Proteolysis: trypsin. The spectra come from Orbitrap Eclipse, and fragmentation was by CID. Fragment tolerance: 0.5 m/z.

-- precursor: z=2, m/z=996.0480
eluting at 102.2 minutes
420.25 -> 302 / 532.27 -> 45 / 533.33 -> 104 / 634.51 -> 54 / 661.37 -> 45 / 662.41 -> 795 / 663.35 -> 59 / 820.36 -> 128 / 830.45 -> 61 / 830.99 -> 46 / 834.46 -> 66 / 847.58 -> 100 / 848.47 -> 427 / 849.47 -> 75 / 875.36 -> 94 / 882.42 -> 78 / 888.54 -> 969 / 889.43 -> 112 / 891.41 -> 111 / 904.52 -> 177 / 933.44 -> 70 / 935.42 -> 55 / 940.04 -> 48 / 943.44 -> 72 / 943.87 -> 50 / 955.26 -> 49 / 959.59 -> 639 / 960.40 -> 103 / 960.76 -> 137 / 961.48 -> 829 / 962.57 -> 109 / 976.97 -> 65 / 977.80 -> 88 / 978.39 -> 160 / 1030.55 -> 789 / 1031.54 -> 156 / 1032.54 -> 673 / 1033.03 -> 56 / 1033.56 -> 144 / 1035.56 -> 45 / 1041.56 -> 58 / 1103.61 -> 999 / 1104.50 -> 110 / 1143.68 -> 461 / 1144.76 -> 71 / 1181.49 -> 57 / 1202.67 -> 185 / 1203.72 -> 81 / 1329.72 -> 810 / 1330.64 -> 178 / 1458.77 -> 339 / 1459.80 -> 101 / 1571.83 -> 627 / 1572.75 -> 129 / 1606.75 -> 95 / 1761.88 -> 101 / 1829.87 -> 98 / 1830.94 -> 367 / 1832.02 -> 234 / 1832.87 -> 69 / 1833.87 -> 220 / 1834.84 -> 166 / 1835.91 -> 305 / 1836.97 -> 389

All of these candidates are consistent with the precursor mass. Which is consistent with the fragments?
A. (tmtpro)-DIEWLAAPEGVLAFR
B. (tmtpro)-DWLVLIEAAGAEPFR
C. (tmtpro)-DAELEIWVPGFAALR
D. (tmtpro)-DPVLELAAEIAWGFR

Best fit: A

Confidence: 99%
What each peak is:
  420.25 b1
  533.33 b2
  634.51 a3
  662.41 y6 or b3
  820.36 a4
  830.45 b4-H2O
  848.47 b4
  849.47 b4 M+1
  888.54 y8
  889.43 y8 M+1
  933.44 a5
  943.44 b5-H2O
  959.59 y9
  960.40 y9 M+1
  961.48 b5
  962.57 b5 M+1
  1030.55 y10
  1031.54 y10 M+1
  1032.54 b6
  1103.61 b7
  1104.50 b7 M+1
  1143.68 y11
  1144.76 y11 M+1
  1329.72 y12
  1330.64 y12 M+1
  1458.77 y13
  1459.80 y13 M+1
  1571.83 y14
  1572.75 y14 M+1